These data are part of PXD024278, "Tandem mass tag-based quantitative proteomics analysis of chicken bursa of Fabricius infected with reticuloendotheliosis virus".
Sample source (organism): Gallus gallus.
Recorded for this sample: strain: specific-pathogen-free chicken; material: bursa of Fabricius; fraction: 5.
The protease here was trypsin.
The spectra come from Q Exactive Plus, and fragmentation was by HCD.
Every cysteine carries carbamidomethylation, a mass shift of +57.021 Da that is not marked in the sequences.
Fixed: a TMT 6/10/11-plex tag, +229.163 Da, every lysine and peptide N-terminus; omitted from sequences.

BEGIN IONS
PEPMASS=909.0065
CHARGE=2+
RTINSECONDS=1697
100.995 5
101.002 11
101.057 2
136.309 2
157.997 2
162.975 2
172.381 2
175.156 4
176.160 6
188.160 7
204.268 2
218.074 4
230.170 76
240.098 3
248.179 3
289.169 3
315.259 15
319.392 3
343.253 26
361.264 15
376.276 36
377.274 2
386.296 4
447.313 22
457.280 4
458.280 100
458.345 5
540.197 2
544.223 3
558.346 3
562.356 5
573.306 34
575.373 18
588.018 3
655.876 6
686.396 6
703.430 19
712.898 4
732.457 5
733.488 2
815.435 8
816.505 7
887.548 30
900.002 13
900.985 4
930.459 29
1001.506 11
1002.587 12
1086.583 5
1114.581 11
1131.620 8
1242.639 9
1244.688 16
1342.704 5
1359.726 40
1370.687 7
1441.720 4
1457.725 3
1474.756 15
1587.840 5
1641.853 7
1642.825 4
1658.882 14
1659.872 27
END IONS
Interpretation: LN[Deamidated]DLEDALQQAK
Estimated confidence: 99%
PTMs: deamidation on N2
Precursor error: +0.0 ppm
Cleavages seen: 11 of 11
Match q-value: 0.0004
Protein: Keratin, type II cytoskeletal 1 (KRT1, P04264)
Position in protein: 444-455
Precursor neutral mass: 1815.998 Da
Annotation:
m/z 230.17: whole tag
m/z 315.26: a1
m/z 343.25: b1
m/z 376.28: y1
m/z 447.31: y2
m/z 458.28: b2
m/z 558.35: y3-NH3
m/z 573.31: b3
m/z 575.37: y3
m/z 686.40: b4
m/z 703.43: y4
m/z 815.44: b5
m/z 816.51: y5
m/z 887.55: y6
m/z 900.00: precursor-H2O²⁺
m/z 930.46: b6
m/z 1001.51: b7
m/z 1002.59: y7
m/z 1086.58: a8
m/z 1114.58: b8
m/z 1131.62: y8
m/z 1242.64: b9
m/z 1244.69: y9
m/z 1342.70: y10-NH3
m/z 1359.73: y10
m/z 1370.69: b10
m/z 1441.72: b11
m/z 1457.73: y11-NH3
m/z 1474.76: y11